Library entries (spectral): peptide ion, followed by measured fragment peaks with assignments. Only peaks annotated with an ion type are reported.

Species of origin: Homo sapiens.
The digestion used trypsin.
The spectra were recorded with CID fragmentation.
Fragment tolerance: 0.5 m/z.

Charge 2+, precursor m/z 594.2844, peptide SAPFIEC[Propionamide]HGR
peak 515.41 I=1000 = y8^2+
peak 543.28 I=51 = y4
peak 544.25 I=13 = y4 iso1
peak 672.30 I=64 = y5
peak 673.31 I=23 = y5 iso1
peak 785.38 I=35 = y6
peak 786.50 I=19 = y6 iso1
Assignment confidence: 0.90